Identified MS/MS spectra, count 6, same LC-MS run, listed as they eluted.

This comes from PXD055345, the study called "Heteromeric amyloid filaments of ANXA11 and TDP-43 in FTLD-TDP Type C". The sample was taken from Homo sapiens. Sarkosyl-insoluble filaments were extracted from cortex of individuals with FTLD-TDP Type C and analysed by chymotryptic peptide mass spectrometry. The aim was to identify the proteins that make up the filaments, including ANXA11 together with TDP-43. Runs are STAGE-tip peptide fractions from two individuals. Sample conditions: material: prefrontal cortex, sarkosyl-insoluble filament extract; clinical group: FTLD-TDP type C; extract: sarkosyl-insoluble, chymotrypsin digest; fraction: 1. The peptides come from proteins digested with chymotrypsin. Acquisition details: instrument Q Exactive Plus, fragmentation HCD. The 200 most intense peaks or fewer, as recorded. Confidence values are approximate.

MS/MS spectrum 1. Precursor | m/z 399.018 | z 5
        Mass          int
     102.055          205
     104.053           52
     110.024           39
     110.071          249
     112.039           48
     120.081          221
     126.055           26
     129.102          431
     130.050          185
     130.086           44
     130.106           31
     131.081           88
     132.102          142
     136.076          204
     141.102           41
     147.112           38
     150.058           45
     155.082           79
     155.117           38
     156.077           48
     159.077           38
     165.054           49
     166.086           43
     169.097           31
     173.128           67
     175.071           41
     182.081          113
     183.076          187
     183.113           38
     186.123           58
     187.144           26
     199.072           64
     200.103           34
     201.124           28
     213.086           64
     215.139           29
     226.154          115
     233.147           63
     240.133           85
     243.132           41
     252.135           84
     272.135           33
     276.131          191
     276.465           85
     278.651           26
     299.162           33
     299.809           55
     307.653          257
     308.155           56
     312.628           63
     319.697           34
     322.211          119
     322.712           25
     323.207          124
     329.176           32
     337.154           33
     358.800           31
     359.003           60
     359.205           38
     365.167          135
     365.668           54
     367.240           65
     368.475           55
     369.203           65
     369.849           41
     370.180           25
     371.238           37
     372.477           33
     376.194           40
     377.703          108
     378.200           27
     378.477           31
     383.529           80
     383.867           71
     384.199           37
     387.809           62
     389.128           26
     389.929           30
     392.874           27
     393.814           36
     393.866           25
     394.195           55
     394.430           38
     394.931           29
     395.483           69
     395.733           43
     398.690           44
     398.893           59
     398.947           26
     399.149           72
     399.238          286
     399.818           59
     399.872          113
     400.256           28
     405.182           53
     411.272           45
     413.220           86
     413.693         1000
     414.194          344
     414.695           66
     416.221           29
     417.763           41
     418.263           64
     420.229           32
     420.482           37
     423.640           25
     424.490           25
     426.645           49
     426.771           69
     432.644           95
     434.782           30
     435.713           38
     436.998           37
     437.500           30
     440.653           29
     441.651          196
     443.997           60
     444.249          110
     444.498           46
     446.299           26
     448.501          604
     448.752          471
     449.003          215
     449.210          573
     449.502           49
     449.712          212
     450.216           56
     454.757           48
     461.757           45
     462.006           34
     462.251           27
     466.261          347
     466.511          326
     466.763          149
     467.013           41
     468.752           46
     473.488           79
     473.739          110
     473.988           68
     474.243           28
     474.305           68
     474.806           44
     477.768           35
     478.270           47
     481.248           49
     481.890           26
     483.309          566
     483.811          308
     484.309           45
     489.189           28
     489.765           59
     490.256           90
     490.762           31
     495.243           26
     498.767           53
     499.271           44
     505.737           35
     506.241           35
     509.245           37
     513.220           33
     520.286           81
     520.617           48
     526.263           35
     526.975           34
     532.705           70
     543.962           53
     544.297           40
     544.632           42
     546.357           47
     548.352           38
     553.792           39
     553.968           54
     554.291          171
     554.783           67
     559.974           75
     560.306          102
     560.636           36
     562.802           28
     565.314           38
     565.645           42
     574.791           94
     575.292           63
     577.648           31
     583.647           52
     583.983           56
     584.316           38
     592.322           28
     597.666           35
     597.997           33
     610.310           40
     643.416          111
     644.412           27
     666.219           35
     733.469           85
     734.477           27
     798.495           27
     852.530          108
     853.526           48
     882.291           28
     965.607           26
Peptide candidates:
1. [+42.0106]-SAPDEGRRDPPKPKGKTL, 0.90
Mods: acetylation on the N-terminus
Protein's organism: Homo sapiens
Precursor neutral mass: 1990.054 Da
Matched peaks:
- 132.10: y1
- 233.15: y2
- 418.26: y4
- 546.36: y5
- 643.42: y6
- 322.21: y6^2
- 215.14: y6^3
- 434.78: y8^2
- 965.61: y9
- 483.31: y9^2
- 526.98: y14^3
- 565.31: y15^3
- 597.67: y16^3
- 359.00: y16^5
- 130.05: b1
- 400.26: y4-H2O
- 201.12: y4-NH3^2
- 474.31: y9-H2O^2
- 183.08: b2-H2O
- 102.06: a1
- 322.71: y6^2 isotope
- 359.21: y16^5 isotope
- 474.81: y9-H2O^2 isotope
- 483.81: y9^2 isotope
- 484.31: y9^2 2nd isotope
- 565.65: y15^3 isotope
- 598.00: y16^3 isotope

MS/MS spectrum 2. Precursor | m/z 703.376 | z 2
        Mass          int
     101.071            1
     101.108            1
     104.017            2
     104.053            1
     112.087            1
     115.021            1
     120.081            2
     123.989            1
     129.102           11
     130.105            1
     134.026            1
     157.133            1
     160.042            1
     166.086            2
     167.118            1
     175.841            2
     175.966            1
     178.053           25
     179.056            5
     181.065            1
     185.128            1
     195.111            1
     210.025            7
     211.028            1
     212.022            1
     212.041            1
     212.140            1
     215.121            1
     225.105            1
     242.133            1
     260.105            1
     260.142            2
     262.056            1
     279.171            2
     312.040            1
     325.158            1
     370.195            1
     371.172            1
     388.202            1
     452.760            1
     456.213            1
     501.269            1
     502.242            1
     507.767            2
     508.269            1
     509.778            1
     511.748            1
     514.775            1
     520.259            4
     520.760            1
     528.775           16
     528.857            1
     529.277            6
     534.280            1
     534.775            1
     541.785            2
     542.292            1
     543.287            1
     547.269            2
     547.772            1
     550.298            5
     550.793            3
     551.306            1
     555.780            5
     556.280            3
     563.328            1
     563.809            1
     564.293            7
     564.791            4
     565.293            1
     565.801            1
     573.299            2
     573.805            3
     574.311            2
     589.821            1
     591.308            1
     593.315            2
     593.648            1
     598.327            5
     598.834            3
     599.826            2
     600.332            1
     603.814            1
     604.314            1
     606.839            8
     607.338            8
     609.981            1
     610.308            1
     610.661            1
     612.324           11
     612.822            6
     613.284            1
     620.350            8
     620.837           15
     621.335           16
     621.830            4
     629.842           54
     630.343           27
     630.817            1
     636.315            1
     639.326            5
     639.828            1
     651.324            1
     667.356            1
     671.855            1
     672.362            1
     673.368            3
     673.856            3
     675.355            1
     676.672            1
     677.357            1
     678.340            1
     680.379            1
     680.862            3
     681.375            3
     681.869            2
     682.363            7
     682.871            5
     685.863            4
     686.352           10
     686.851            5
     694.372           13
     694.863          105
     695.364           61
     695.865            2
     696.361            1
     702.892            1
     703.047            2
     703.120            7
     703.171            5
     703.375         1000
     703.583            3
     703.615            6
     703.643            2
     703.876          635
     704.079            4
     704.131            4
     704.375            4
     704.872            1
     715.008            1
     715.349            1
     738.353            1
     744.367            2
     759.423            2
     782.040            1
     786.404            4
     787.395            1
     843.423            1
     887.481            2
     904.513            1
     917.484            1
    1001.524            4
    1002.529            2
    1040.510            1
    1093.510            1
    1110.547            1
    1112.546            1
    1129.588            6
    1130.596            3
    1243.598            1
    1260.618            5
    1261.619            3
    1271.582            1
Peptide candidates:
1. KMQNQRGGRALF, 0.99
Mods: none
Protein's organism: Homo sapiens
Precursor neutral mass: 1404.737 Da
Matched peaks:
- 166.09: y1
- 279.17: y2
- 563.33: y5
- 620.35: y6
- 904.51: y8
- 452.76: y8^2
- 509.78: y9^2
- 573.81: y10^2
- 639.33: y11^2
- 260.14: b2
- 388.20: b3
- 502.24: b4
- 786.40: b6
- 843.42: b7
- 528.78: b9^2
- 564.29: b10^2
- 620.84: b11^2
- 759.42: y7-NH3
- 887.48: y8-NH3
- 1001.52: y9-NH3
- 501.27: y9-NH3^2
- 1129.59: y10-NH3
- 1260.62: y11-NH3
- 630.82: y11-NH3^2
- 242.13: b2-H2O
- 370.20: b3-H2O
- 371.17: b3-NH3
- 520.26: b9-NH3^2
- 1110.55: b10-NH3
- 555.78: b10-NH3^2
- 612.32: b11-NH3^2
- 101.11: a1
- 694.37: prec-H2O^2
- 694.86: prec-NH3^2
- 703.38: prec^2
- 157.13: int. AL-CO
- 185.13: int. AL
- 260.11: int. MQ
- 101.07: imm. Q
- 104.05: imm. M
- 112.09: imm. R-NH3
- 120.08: imm. F
- 520.76: b9-NH3^2 isotope
- 529.28: b9^2 isotope
- 556.28: b10-NH3^2 isotope
- 564.79: b10^2 isotope
- 565.29: b10^2 2nd isotope
- 574.31: y10^2 isotope
- 612.82: b11-NH3^2 isotope
- 621.34: b11^2 isotope
- 639.83: y11^2 isotope
- 695.36: prec-NH3^2 isotope
- 695.87: prec-NH3^2 2nd isotope
- 696.36: prec-NH3^2 3rd isotope
- 1002.53: y9-NH3 isotope
- 1130.60: y10-NH3 isotope
- 1261.62: y11-NH3 isotope

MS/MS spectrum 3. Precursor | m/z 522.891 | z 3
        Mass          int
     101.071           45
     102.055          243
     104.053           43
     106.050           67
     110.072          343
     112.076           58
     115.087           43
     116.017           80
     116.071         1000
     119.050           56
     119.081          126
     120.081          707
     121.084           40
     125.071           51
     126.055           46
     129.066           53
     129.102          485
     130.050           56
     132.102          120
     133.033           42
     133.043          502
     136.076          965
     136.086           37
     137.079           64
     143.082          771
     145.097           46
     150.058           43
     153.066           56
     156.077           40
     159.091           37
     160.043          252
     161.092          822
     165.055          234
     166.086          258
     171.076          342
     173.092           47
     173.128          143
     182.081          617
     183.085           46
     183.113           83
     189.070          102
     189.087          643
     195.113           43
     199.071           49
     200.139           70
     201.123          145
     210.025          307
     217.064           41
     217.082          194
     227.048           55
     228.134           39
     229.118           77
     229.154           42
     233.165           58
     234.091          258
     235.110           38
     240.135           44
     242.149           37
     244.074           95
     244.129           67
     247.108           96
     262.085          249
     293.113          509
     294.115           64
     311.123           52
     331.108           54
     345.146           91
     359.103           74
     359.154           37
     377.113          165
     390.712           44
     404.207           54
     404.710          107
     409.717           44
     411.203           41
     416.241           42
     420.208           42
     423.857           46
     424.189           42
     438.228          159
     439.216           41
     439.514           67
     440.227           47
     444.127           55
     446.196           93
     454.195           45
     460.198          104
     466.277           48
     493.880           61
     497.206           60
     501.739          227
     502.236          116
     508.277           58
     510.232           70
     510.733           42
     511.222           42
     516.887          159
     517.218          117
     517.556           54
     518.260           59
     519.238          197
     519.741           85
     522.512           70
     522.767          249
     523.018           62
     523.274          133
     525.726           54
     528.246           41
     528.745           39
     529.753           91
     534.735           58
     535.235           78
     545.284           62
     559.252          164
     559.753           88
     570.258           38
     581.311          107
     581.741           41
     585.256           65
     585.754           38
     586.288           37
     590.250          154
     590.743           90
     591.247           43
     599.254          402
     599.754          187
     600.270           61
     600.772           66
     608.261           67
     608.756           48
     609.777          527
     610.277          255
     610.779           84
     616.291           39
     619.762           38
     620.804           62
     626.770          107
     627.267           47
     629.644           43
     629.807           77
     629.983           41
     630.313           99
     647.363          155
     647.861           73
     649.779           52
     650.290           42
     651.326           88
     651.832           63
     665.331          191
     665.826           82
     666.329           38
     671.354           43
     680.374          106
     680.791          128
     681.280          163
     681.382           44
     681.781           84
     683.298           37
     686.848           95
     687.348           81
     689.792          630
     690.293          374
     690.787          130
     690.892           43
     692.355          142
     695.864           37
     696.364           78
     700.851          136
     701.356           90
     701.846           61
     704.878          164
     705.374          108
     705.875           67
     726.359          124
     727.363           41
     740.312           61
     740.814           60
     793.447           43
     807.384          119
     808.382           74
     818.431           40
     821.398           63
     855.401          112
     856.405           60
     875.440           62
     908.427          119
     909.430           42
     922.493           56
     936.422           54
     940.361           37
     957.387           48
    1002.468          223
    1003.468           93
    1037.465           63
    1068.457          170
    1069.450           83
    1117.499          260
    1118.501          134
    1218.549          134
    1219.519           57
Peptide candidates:
1. STC[+57.0215]TDFERMKEY, 0.99
Mods: carbamidomethylation on C3
Protein's organism: Homo sapiens
Precursor neutral mass: 1565.651 Da
Matched peaks:
- 182.08: y1
- 311.12: y2
- 439.22: y3
- 570.26: y4
- 726.36: y5
- 855.40: y6
- 1002.47: y7
- 501.74: y7^2
- 1117.50: y8
- 559.25: y8^2
- 1218.55: y9
- 609.78: y9^2
- 689.79: y10^2
- 460.20: y10^3
- 740.31: y11^2
- 493.88: y11^3
- 189.09: b2
- 293.11: y2-H2O
- 600.77: y9-H2O^2
- 680.79: y10-H2O^2
- 681.28: y10-NH3^2
- 171.08: b2-H2O
- 331.11: b3-H2O
- 619.76: b10-H2O^2
- 161.09: a2
- 516.89: prec-H2O^3
- 359.10: int. C[+57.0215]TD-H2O
- 377.11: int. C[+57.0215]TD
- 416.24: int. RMK
- 545.28: int. ERMK
- 102.06: imm. E
- 104.05: imm. M
- 120.08: imm. F
- 133.04: imm. C(cam)
- 136.08: imm. Y
- 121.08: imm. F isotope
- 137.08: imm. Y isotope
- 183.09: y1 isotope
- 294.12: y2-H2O isotope
- 502.24: y7^2 isotope
- 517.22: prec-H2O^3 isotope
- 517.56: prec-H2O^3 2nd isotope
- 559.75: y8^2 isotope
- 610.28: y9^2 isotope
- 610.78: y9^2 2nd isotope
- 681.78: y10-NH3^2 isotope
- 690.29: y10^2 isotope
- 727.36: y5 isotope
- 740.81: y11^2 isotope
- 856.41: y6 isotope
- 1003.47: y7 isotope
- 1118.50: y8 isotope

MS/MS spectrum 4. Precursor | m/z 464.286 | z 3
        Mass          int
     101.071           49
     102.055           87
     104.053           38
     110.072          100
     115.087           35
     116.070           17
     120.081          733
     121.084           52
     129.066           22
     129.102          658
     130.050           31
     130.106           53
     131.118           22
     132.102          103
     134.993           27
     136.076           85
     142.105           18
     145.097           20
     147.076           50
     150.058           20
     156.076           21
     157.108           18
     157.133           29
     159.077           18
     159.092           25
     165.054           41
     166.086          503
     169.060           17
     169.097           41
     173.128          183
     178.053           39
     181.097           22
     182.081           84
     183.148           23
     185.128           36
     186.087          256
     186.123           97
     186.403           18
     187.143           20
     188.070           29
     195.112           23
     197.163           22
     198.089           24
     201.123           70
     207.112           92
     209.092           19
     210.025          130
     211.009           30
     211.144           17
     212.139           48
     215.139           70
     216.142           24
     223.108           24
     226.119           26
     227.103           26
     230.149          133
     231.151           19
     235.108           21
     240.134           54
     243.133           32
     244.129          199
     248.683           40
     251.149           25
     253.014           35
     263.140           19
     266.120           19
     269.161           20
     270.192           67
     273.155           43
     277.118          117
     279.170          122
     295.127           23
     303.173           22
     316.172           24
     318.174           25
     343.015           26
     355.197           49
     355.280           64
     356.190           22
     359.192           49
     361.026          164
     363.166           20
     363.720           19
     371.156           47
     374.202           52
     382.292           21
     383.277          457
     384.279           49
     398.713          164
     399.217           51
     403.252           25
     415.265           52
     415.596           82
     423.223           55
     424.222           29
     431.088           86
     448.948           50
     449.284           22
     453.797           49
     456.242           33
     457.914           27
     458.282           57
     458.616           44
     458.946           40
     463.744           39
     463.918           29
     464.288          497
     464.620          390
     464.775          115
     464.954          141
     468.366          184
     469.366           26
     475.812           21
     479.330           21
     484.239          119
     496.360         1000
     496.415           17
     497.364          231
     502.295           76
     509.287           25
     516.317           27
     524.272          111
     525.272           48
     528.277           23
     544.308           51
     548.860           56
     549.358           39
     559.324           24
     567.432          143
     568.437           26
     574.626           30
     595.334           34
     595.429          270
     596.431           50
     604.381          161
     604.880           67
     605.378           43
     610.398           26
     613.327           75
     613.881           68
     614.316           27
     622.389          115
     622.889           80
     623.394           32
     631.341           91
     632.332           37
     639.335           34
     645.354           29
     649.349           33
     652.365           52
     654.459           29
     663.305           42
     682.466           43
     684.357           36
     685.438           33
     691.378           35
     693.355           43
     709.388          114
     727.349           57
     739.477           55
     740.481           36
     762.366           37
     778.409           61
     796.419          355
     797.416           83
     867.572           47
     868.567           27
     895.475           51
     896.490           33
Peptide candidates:
1. RLILVSGKTKEF, 0.99
Mods: none
Protein's organism: Homo sapiens
Precursor neutral mass: 1389.836 Da
Matched peaks:
- 166.09: y1
- 295.13: y2
- 423.22: y3
- 524.27: y4
- 652.37: y5
- 709.39: y6
- 355.20: y6^2
- 796.42: y7
- 398.71: y7^2
- 270.19: b2
- 383.28: b3
- 496.36: b4
- 248.68: b4^2
- 595.43: b5
- 682.47: b6
- 739.48: b7
- 867.57: b8
- 548.86: b10^2
- 277.12: y2-H2O
- 318.17: y5-NH3^2
- 691.38: y6-H2O
- 778.41: y7-H2O
- 479.33: b4-NH3
- 475.81: b9-H2O^2
- 604.38: b11-H2O^2
- 355.28: a3
- 468.37: a4
- 567.43: a5
- 458.28: prec-H2O^3
- 464.29: prec^3
- 186.12: int. GK
- 212.14: int. KT-H2O
- 226.12: int. VSG-H2O
- 230.15: int. KT
- 244.13: int. VSG
- 273.16: int. SGK
- 359.19: int. TKE
- 374.20: int. SGKT
- 415.27: int. GKTK
- 102.06: imm. E
- 120.08: imm. F
- 121.08: imm. F isotope
- 231.15: int. KT isotope
- 384.28: b3 isotope
- 399.22: y7^2 isotope
- 424.22: y3 isotope
- 458.62: prec-H2O^3 isotope
- 458.95: prec-H2O^3 2nd isotope
- 464.62: prec^3 isotope
- 464.95: prec^3 2nd isotope
- 469.37: a4 isotope
- 497.36: b4 isotope
- 525.27: y4 isotope
- 549.36: b10^2 isotope
- 568.44: a5 isotope
- 596.43: b5 isotope
- 604.88: b11-H2O^2 isotope
- 605.38: b11-H2O^2 2nd isotope
- 740.48: b7 isotope
- 797.42: y7 isotope

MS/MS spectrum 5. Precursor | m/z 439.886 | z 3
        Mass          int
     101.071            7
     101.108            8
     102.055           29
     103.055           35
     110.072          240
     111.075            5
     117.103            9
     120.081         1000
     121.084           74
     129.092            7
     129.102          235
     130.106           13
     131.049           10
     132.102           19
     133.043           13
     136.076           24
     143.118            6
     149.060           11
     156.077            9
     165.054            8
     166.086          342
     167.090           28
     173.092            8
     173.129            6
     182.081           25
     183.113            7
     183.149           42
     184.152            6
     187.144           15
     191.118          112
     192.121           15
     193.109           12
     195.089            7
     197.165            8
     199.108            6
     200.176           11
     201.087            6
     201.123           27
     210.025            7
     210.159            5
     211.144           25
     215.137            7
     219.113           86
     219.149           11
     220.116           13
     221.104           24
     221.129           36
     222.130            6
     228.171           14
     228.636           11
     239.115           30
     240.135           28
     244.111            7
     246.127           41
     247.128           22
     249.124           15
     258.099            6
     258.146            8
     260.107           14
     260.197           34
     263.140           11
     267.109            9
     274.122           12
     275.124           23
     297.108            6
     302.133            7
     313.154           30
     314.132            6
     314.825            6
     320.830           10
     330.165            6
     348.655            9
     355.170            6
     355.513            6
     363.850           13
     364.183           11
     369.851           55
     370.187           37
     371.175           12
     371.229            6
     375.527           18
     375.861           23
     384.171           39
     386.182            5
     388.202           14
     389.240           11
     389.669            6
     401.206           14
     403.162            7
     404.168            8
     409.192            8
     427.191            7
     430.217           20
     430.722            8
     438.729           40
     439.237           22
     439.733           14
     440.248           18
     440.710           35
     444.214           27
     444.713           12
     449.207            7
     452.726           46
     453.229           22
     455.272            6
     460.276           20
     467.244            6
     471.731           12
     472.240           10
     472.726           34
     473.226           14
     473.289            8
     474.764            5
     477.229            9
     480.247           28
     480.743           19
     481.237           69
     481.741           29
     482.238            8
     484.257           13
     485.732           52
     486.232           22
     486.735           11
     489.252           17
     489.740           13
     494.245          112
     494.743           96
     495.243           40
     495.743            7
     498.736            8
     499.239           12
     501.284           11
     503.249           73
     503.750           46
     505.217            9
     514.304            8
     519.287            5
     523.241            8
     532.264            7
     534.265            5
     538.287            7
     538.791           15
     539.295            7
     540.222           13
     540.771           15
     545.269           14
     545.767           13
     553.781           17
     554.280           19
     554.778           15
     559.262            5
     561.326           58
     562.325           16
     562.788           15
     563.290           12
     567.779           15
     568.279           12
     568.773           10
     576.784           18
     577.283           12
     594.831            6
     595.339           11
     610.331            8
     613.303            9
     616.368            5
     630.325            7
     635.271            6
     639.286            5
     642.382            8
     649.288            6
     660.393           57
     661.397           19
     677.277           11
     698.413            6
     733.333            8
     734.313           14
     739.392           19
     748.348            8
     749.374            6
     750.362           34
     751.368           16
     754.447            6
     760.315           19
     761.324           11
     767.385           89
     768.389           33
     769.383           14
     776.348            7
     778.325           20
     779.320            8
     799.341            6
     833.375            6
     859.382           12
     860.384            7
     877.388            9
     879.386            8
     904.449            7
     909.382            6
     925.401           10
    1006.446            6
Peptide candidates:
1. KVC[+57.0215]IEHHTFF, 0.99
Mods: carbamidomethylation on C3
Protein's organism: Homo sapiens
Precursor neutral mass: 1316.636 Da
Matched peaks:
- 166.09: y1
- 313.15: y2
- 228.17: b2
- 388.20: b3
- 501.28: b4
- 630.33: b5
- 767.39: b6
- 904.45: b7
- 452.73: b7^2
- 503.25: b8^2
- 576.78: b9^2
- 210.16: b2-H2O
- 211.14: b2-NH3
- 371.18: b3-NH3
- 484.26: b4-NH3
- 613.30: b5-NH3
- 749.37: b6-H2O
- 750.36: b6-NH3
- 444.21: b7-NH3^2
- 494.25: b8-H2O^2
- 567.78: b9-H2O^2
- 101.11: a1
- 200.18: a2
- 473.29: a4
- 739.39: a6
- 221.10: int. HT-H2O
- 221.13: int. TF-CO
- 239.12: int. HT
- 246.13: int. C[+57.0215]I-CO
- 247.13: int. HH-CO
- 249.12: int. TF
- 260.11: int. VC[+57.0215]
- 267.11: int. EH
- 274.12: int. C[+57.0215]I
- 275.12: int. HH
- 386.18: int. HTF
- 403.16: int. C[+57.0215]IE
- 404.17: int. EHH
- 505.22: int. EHHT
- 523.24: int. HHTF
- 540.22: int. C[+57.0215]IEH
- 102.06: imm. E
- 110.07: imm. H
- 120.08: imm. F
- 133.04: imm. C(cam)
- 111.08: imm. H isotope
- 121.08: imm. F isotope
- 167.09: y1 isotope
- 222.13: int. TF-CO isotope
- 444.71: b7-NH3^2 isotope
- 453.23: b7^2 isotope
- 494.74: b8-H2O^2 isotope
- 495.24: b8-H2O^2 2nd isotope
- 495.74: b8-H2O^2 3rd isotope
- 503.75: b8^2 isotope
- 568.28: b9-H2O^2 isotope
- 577.28: b9^2 isotope
- 751.37: b6-NH3 isotope
- 768.39: b6 isotope

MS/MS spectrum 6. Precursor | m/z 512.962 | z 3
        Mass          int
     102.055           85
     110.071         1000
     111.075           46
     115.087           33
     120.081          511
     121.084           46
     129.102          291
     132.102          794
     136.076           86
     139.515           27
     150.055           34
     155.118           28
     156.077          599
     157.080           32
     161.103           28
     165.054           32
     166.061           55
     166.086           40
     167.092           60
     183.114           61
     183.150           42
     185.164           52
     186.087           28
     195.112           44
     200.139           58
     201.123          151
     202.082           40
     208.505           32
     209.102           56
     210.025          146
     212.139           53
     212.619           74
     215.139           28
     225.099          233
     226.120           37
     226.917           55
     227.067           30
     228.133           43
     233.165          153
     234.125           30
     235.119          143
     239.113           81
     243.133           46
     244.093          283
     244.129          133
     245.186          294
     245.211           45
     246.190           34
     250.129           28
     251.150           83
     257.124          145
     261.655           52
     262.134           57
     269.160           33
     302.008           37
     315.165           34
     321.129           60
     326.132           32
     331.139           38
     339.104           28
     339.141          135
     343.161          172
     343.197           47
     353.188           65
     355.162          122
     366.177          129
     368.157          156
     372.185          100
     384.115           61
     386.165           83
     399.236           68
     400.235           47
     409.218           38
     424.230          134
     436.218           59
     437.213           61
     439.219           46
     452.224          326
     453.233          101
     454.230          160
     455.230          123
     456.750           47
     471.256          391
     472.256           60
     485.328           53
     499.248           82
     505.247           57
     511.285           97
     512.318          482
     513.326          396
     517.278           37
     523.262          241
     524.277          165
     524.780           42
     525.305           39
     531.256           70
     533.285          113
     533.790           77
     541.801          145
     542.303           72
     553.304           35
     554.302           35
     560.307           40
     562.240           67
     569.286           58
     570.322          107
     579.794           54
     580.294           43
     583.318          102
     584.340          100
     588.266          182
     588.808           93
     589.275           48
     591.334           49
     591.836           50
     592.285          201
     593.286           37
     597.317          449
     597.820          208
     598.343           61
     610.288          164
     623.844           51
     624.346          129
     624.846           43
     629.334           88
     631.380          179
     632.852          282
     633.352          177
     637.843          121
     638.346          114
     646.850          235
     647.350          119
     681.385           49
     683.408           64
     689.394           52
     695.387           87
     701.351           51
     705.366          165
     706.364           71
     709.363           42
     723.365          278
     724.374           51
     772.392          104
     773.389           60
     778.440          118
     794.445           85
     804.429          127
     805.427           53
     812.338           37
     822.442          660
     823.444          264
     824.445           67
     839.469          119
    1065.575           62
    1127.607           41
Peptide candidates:
1. HSNIASLVKDQVIL, 0.99
Mods: none
Protein's organism: Homo sapiens
Precursor neutral mass: 1535.864 Da
Matched peaks:
- 132.10: y1
- 245.19: y2
- 225.10: b2
- 339.14: b3
- 452.22: b4
- 523.26: b5
- 262.13: b5^2
- 610.29: b6
- 822.44: b8
- 1065.58: b10
- 533.29: b10^2
- 597.32: b11^2
- 646.85: b12^2
- 570.32: y5-NH3
- 399.24: y7-NH3^2
- 321.13: b3-H2O
- 505.25: b5-H2O
- 592.29: b6-H2O
- 705.37: b7-H2O
- 353.19: b7-H2O^2
- 804.43: b8-H2O
- 524.28: b10-H2O^2
- 588.81: b11-NH3^2
- 637.84: b12-H2O^2
- 424.23: a4
- 183.11: int. SL-H2O
- 200.14: int. NI-CO
- 201.12: int. SL
- 202.08: int. SN
- 228.13: int. NI
- 244.09: int. DQ
- 244.13: int. KD
- 315.17: int. SNI
- 343.16: int. DQV
- 343.20: int. VKD
- 372.19: int. KDQ
- 471.26: int. VKDQ
- 110.07: imm. H
- 111.08: imm. H isotope
- 246.19: y2 isotope
- 472.26: int. VKDQ isotope
- 524.78: b10-H2O^2 isotope
- 533.79: b10^2 isotope
- 593.29: b6-H2O isotope
- 597.82: b11^2 isotope
- 638.35: b12-H2O^2 isotope
- 647.35: b12^2 isotope
- 706.36: b7-H2O isotope
- 805.43: b8-H2O isotope
- 823.44: b8 isotope
- 824.45: b8 2nd isotope